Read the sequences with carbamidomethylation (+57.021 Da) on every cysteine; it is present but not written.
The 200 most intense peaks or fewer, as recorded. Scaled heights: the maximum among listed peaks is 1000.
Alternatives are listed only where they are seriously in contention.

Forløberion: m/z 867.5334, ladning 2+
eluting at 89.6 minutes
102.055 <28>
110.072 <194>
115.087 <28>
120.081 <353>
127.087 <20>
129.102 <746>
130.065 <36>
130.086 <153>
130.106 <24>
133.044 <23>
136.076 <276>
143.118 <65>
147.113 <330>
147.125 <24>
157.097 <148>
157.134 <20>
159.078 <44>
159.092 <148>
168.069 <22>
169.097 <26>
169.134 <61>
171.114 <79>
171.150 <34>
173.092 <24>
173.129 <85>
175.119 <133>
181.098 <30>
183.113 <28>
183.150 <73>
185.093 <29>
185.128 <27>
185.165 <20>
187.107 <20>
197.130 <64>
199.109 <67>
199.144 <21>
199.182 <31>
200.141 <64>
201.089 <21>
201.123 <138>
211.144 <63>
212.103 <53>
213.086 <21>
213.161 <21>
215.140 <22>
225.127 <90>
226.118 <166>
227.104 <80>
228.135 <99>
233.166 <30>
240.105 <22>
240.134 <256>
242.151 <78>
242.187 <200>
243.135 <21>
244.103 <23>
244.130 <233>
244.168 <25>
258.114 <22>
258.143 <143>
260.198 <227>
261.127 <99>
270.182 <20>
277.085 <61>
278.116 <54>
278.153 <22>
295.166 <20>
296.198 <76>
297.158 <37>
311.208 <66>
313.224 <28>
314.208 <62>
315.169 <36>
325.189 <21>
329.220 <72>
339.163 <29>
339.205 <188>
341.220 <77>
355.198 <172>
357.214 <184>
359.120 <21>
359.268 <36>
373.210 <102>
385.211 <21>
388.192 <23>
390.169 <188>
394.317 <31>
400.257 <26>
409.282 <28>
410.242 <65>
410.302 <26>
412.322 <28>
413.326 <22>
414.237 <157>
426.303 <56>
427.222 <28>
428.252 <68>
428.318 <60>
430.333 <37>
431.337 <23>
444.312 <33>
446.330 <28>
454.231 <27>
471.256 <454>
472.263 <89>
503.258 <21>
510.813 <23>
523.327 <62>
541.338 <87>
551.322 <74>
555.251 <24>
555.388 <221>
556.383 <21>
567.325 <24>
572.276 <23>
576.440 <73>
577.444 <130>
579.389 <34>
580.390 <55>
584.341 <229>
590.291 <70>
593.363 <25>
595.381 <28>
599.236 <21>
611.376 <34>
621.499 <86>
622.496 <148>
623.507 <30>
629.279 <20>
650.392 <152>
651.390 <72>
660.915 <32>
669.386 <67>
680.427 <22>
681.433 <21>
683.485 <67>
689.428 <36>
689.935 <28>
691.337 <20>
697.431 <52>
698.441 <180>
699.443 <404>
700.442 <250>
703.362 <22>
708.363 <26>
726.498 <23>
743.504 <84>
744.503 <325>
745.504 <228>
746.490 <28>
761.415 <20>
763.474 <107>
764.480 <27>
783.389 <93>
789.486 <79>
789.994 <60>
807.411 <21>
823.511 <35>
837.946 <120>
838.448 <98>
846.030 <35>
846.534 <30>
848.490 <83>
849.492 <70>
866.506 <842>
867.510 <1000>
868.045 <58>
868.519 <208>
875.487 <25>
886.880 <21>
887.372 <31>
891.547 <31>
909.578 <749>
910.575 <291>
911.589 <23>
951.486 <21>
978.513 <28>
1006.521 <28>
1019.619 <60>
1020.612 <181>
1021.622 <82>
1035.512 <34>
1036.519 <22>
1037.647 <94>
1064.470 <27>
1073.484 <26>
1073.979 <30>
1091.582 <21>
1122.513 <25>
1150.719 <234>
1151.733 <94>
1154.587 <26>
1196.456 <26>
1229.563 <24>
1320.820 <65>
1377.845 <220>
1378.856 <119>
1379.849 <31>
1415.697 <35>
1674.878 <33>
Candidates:
#1 [Carbamyl]-LSLGGLLQPEKPVVLK 0.99
Monoisotopic mass: 1733.0451 Da | Backbone bonds with an ion: 13 of 15 | From protein: Cytochrome P450 3A4 (CYP3A4, P08684) | Location: 477-492 | Observed mass: 1733.052 Da
Annotation: 102.06 = imm E, 129.10 = a1, 130.09 = y1-NH3, 130.11 = a1 13C, 143.12 = internal LG-CO, 147.11 = y1, 157.10 = b1, 169.13 = internal PV-CO, 171.11 = internal LG, 171.15 = internal VV-CO, 173.13 = internal SL-CO, 183.11 = internal SL-H2O, 185.17 = internal VL-CO, 197.13 = internal PV, 199.11 = internal PE-CO, 199.14 = internal VV, 201.12 = internal SL, 213.16 = internal VL, 226.12 = b2-H2O, 227.10 = internal PE, 228.14 = internal LGG, 240.13 = internal EK-H2O, 242.15 = internal LQ, 242.19 = y2-H2O, 244.13 = b2, 258.14 = internal EK, 260.20 = y2, 296.20 = internal PVV, 315.17 = internal SLGG, 329.22 = a3, 339.21 = b3-H2O, 341.22 = internal LGGL, 355.20 = internal PEK, 357.21 = b3, 359.27 = y3, 409.28 = internal PVVL, 414.24 = b4, 471.26 = b5, 472.26 = b5 13C, 510.81 = y9-NH3(2+), 551.32 = internal PEKPV, 555.39 = y5, 584.34 = b6, 650.39 = internal PEKPVV, 651.39 = internal PEKPVV 13C, 660.92 = y12(2+), 680.43 = y13-H2O(2+), 683.49 = y6, 689.43 = y13(2+), 689.94 = y13(2+) 13C, 697.43 = b7, 789.49 = y15(2+), 789.99 = y15(2+) 13C, 909.58 = y8, 910.58 = y8 13C, 1019.62 = y9-H2O, 1020.61 = y9-NH3, 1021.62 = y9-NH3 13C, 1037.65 = y9, 1150.72 = y10, 1151.73 = y10 13C, 1320.82 = y12, 1377.85 = y13, 1378.86 = y13 13C, 1379.85 = y13 13C2

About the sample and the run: The specimen is from Homo sapiens. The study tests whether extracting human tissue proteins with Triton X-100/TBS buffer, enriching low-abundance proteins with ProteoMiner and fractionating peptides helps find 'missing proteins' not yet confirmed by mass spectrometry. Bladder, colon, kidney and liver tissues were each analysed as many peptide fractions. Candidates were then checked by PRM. Experimental condition: material: liver tissue; method: LC-MS/MS, Q Exactive HF. The digesting enzyme was trypsin. Fragmentation | HCD.